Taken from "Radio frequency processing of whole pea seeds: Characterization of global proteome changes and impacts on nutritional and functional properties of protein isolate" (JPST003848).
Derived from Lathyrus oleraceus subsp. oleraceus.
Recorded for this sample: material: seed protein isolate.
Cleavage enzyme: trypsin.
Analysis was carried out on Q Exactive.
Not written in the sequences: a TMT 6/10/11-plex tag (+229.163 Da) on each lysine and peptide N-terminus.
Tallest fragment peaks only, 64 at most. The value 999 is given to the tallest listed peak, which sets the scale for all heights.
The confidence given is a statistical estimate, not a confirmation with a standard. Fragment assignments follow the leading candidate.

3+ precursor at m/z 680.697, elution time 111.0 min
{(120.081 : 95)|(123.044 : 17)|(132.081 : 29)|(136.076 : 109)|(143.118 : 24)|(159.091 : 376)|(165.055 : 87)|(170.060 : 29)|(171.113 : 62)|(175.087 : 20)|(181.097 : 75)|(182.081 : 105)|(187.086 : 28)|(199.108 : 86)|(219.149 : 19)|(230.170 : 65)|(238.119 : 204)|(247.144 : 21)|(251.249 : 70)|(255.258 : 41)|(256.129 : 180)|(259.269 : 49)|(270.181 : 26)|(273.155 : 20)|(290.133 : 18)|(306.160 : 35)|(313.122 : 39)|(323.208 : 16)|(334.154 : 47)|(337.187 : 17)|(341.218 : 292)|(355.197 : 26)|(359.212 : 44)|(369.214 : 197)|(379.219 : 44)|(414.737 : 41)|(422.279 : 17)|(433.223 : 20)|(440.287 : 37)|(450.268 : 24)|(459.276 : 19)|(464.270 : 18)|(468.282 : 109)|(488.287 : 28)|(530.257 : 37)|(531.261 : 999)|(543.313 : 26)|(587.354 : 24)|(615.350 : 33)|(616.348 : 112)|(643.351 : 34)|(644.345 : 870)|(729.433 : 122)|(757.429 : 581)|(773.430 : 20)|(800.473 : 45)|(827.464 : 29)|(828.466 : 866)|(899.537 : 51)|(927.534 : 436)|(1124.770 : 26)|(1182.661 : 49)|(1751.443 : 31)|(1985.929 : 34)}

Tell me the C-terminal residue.
Tyrosine (Y)

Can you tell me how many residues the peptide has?
A total of 16 residues.

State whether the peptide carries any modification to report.
No, none to report.

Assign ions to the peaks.
531.26 (b3) | 644.35 (b4) | 828.47 (b6) | 757.43 (b5) | 927.53 (b7) | 159.09 (Imm-W) | 238.12 (internal PTG-H2O) | 369.21 (internal AVPT) | 256.13 (internal PTG) | 729.43 (a5) | 616.35 (a4) | 468.28 (internal PTGIV) | 136.08 (Imm-Y) | 182.08 (y1) | 120.08 (Imm-F) | 199.11 (internal PT) | 181.10 (internal PT-H2O) | 230.17 (tag ion) | 171.11 (internal AV) | 899.54 (a7) | 1182.66 (b10) | 334.15 (internal FW) | 800.47 (a6) | 359.21 (b1) | 313.12 (y2) | 306.16 (internal FW-CO) | 615.35 (internal PTGIVF) | 355.20 (internal VPTG) | 270.18 (internal GIV) | 143.12 (internal AV-CO) | 247.14 (internal VF) | 433.22 (internal VFW) | 219.15 (internal VF-CO)

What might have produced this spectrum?
EGDIIAVPTGIVFWMY 99%

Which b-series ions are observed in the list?
b1, b3, b4, b5, b6, b7 and b10.